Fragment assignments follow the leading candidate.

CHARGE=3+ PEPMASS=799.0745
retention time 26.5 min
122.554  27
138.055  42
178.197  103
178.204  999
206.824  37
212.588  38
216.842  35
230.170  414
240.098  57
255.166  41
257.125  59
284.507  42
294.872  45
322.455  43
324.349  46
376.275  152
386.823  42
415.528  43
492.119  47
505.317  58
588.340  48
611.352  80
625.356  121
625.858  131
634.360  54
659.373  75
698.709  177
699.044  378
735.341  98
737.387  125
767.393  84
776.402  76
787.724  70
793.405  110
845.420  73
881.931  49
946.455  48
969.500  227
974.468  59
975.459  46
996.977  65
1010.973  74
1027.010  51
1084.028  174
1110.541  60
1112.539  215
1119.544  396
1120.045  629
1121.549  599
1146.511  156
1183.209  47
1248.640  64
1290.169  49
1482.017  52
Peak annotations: 230.170 is cleaved tag, 376.275 is y1, 505.317 is y2, 625.356 is y6 2+, 625.858 is y6 2+ iso1, 634.360 is y3, 698.709 is y12 3+, 699.044 is y12 3+ iso1, 767.393 is y9-NH3 2+, 793.405 is prec-NH3 3+, 845.420 is b6, 974.468 is b7, 1146.511 is b9
Candidates:
* GEDGK[TMT6plex]EEGDEK[TMT6plex]EEEK[TMT6plex]: high
Mods: a TMT 6/10/11-plex tag on K5, a TMT 6/10/11-plex tag on K11 and a TMT 6/10/11-plex tag on K15
Elemental formula: C91[13C]12H166N21[15N]3O40
Calculated mass: 2394.2007 Da
Explained intensity: 28%
Protein's organism: Mus musculus
Order taken from the database: G1-D3, G4-E6, G8-D9, E10-E12

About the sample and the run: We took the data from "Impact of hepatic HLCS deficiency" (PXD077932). Species: Mus musculus. The sample: run type: fraction series; material: liver; genotype: Hlcs floxed; time: 24 h fasted; tmt mix: eGFP-injected control and iCre-injected Hlcs liver knockout; fraction: 14. Proteins were cut into peptides with trypsin. Mass spectrometer: Orbitrap Fusion Lumos. Fragmentation method: HCD.